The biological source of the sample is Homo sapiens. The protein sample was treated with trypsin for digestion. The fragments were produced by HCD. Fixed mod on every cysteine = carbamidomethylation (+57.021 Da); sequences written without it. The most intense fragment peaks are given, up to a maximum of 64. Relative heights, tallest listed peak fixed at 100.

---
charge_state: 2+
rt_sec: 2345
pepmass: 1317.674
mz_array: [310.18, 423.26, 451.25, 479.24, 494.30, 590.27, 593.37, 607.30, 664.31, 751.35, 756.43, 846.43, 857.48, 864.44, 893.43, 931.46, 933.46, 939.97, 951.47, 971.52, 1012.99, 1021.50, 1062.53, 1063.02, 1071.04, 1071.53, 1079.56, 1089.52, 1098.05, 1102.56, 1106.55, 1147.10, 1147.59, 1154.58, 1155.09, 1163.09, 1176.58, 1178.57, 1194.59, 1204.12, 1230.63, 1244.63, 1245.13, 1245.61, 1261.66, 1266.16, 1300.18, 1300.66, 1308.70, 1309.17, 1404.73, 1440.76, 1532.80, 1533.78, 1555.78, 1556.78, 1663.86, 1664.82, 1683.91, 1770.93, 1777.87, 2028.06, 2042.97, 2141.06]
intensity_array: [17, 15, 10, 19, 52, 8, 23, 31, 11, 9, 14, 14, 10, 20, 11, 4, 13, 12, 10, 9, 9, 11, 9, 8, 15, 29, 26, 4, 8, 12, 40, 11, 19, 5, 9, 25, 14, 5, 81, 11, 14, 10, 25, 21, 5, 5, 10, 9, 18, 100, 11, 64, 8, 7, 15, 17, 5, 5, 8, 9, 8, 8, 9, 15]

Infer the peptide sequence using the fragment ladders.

The neutral mass of the precursor (m/z 1317.674, 2+) is 2633.333 Da.

y ladder from the C-terminus, baseline water + proton = 19.018:
y2 310.18: +291.16 = maybe K + Y; order not shown
y3 423.26: +113.08 = L/I
y4 494.30: +71.04 = A
y5 593.37: +99.07 = V
y6 756.43: +163.06 = Y
y7 857.48: +101.05 = T
y8 971.52: +114.04 = N
y9 1102.56: +131.04 = M
y10 1230.63: +128.07 = Q
y12 1440.76: +210.13 = maybe L/I + P; order not shown
y13 1555.78: +115.02 = D
y ion 1770.93: +215.15 = an unresolved gap
y ion 2028.06: +257.13 = maybe A + W, or E + K, or R + T; order not shown
Between the last y ion and the whole peptide (MH+): 606.28 = an unresolved gap

b ladder, starting at 1.007 for a proton, read from the N-terminus:
b ion 479.24: +478.23 = an unresolved gap
b ion 607.30: +128.06 = Q
b ion 664.31: +57.01 = G
b ion 751.35: +87.04 = S
b ion 864.44: +113.09 = L/I
b ion 951.47: +87.03 = S
b ion 1079.56: +128.09 = K
b ion 1194.59: +115.03 = D
b ion 1404.73: +210.14 = maybe L/I + P; order not shown
b ion 1532.80: +128.07 = Q
b ion 1777.87: +245.07 = maybe M + N; order not shown
b ion 2141.06: +363.19 = an unresolved gap

That gives [gap 478.23]QGSLSKD[gap 210.14]QMNTYVAL[gap 291.16]; these steps do not settle the rest. L is written for L/I.

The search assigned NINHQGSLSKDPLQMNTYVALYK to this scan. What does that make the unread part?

NINH weighs 478.229, for the gap of 478.23.
PL weighs 210.137, for the gap of 210.14.
YK weighs 291.158, for the gap of 291.16.
The whole peptide comes to 2633.327 Da, against 2633.333 measured.

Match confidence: 99%
Peak labels: 310.18 is y2 +YK | 423.26 is y3 +L | 494.30 is y4 +A | 593.37 is y5 +V | 756.43 is y6 +Y | 857.48 is y7 +T | 971.52 is y8 +N | 1102.56 is y9 +M | 1230.63 is y10 +Q | 1440.76 is y12 +PL | 1555.78 is y13 +D | 1770.93 is y15 +SK | 2028.06 is y18 +GSL | 1147.10 is y20++ +HQ | 1204.12 is y21++ +N | 479.24 is b4 | 607.30 is b5 +Q | 664.31 is b6 +G | 751.35 is b7 +S | 864.44 is b8 +L | 951.47 is b9 +S | 1079.56 is b10 +K | 1194.59 is b11 +D | 1404.73 is b13 +PL | 1532.80 is b14 +Q | 1777.87 is b16 +MN | 939.97 is b17++ +T | 1021.50 is b18++ +Y | 2141.06 is b19 +V | 1071.04 is b19++ | 1106.55 is b20++ +A | 1163.09 is b21++ +L | 1244.63 is b22++ +Y | 590.27 is b5-NH3 | 846.43 is b8-H2O | 933.46 is b9-H2O | 1062.53 is b10-NH3 | 1176.58 is b11-H2O | 931.46 is b17-NH3++ | 1012.99 is b18-NH3++ | 1098.05 is b20-NH3++ | 1154.58 is b21-NH3++ | 451.25 is a4 | 1309.17 is prec-NH3++ | 1147.59 is y20++ iso1 | 1155.09 is b21-NH3++ iso1 | 1245.13 is b22++ iso1 | 1556.78 is y13 iso1